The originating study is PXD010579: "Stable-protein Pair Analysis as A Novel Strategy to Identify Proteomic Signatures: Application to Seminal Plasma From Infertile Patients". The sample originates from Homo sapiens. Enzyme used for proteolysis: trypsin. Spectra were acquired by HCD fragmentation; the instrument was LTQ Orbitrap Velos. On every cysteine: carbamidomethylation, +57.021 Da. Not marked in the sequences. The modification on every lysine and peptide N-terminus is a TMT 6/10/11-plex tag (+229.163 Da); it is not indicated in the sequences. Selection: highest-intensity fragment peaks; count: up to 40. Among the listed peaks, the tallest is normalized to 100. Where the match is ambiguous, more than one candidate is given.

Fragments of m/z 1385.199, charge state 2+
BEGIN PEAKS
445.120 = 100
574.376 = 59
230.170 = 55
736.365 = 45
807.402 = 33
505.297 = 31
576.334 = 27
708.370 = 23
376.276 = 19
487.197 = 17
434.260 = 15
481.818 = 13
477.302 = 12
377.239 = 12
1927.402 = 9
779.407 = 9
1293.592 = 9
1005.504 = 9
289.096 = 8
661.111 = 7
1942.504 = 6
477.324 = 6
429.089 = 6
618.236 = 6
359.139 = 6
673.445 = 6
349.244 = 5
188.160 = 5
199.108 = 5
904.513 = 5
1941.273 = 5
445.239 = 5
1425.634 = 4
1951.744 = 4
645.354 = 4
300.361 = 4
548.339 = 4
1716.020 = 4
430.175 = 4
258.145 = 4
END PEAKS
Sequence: FGAACAPTCQMLATGVACVPTK
Certainty: confident
Theoretical neutral mass: 2768.3888 Da
Explained intensity: 71%
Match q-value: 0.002
Source protein: Mucin-6 (MUC6, Q6W4X9)
Protein's organism: Homo sapiens
Assigned peaks:
- 199.11: internal PT
- 230.17: tag ion
- 258.15: internal TGV
- 289.10: internal CQ
- 349.24: a1
- 359.14: internal PTC
- 376.28: y1
- 377.24: b1
- 430.18: internal CAPT
- 434.26: b2
- 477.30: a3
- 477.32: y2
- 487.20: internal PTCQ
- 505.30: b3
- 548.34: a4
- 574.38: y3
- 576.33: b4
- 618.24: internal PTCQM
- 673.45: y4
- 708.37: a5
- 736.37: b5
- 779.41: a6
- 807.40: b6
- 904.51: y6
- 1005.50: b8
- 1293.59: b10